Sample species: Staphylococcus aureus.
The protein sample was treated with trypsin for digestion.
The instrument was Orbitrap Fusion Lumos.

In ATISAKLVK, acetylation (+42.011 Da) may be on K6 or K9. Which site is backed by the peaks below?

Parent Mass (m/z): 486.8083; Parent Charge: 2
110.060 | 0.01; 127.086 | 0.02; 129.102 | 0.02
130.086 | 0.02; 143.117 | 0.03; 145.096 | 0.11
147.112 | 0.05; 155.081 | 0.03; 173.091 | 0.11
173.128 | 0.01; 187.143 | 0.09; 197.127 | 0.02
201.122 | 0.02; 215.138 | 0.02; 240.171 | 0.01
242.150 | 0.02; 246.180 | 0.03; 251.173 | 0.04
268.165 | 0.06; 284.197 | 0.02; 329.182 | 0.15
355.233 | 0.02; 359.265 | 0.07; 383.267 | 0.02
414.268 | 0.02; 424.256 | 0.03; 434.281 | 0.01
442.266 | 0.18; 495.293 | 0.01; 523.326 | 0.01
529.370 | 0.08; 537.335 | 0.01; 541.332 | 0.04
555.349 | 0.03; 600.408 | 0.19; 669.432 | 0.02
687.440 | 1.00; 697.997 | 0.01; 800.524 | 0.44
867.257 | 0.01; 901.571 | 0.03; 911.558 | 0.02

On the basis of y1 at 147.112, y2 at 246.180 and y3 at 359.265, the site that fits is K6, not K9. The site turns out to be K6: ATISAK[Acetyl]LVK.

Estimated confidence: 90%
Peak labels: [(687.440, "y6"), (800.524, "y7"), (600.408, "y5"), (442.266, "int(ISAK[Acetyl])"), (329.182, "int(SAK[Acetyl])"), (145.096, "a2"), (173.091, "b2"), (187.143, "int(TI-CO)"), (529.370, "y4"), (359.265, "y3"), (268.165, "b3-H2O"), (147.112, "y1"), (246.180, "y2"), (901.571, "y8"), (155.081, "b2-H2O"), (143.117, "immonium K(ac)"), (669.432, "y6-H2O"), (197.127, "int(TI-H2O)"), (355.233, "int(AK[Acetyl]L)"), (201.122, "int(IS)"), (215.138, "int(TI)"), (242.150, "int(AK[Acetyl])"), (284.197, "int(K[Acetyl]L)"), (129.102, "y1-H2O"), (383.267, "int(K[Acetyl]LV)"), (130.086, "y1-NH3"), (173.128, "int(IS-CO)")]